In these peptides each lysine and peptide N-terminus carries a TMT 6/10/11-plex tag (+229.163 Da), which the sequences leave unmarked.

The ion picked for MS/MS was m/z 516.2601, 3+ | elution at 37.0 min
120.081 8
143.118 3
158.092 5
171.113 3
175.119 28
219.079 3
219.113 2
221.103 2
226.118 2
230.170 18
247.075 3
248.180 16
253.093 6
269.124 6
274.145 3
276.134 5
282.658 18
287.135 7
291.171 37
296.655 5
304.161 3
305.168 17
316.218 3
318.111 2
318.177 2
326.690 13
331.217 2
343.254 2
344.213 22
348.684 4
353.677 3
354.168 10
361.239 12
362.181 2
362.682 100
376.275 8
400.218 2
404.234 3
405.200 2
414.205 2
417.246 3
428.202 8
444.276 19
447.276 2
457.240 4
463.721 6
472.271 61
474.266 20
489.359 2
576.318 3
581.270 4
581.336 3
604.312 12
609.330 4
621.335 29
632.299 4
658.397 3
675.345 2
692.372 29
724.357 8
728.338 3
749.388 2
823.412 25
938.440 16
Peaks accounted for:
b4++: 362.682
b2: 472.271
y6: 692.372
y5: 621.335
y1: 175.119
y7: 823.412
b1: 344.213
y4: 474.266
a2: 444.276
whole tag: 230.170
b3++: 305.168
y8: 938.440
y5-NH3: 604.312
b4-NH3++: 354.168
b5++: 428.202
immonium F: 120.081
b4: 724.357
y2-NH3: 287.135
b6++: 463.721
internal-HD: 253.093
b3-NH3++: 296.655
internal-AFG: 276.134
y1-NH3: 158.092
y4-NH3: 457.240
b3: 609.330
internal-GI-CO: 143.118
b4-H2O++: 353.677
y2: 304.161
internal-GI: 171.113
internal-DM-CO: 219.079
a3: 581.336
y3: 417.246
internal-DM: 247.075
a1: 316.218
internal-DMA: 318.111
internal-AF: 219.113
y3-NH3: 400.218
y6-NH3: 675.345
Matches:
1. NQHDMAFGIER (99%)
Modifications: only the fixed ones
Theoretical neutral mass: 1545.7561 Da
Matched intensity: 76%
Bonds covered: 10 of 10
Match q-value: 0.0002
Protein's organism: Drosophila melanogaster

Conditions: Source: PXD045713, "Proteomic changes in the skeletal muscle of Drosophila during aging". Material from Drosophila melanogaster was analysed. Conditions of this sample: run type: fraction series; strain: w1118; material: thorax (skeletal muscle), male; mixed conditions: age 1 week and 8 weeks; fraction: 9. Digestion enzyme: trypsin. The fragmentation method was HCD, and the measurements were made on Orbitrap Fusion.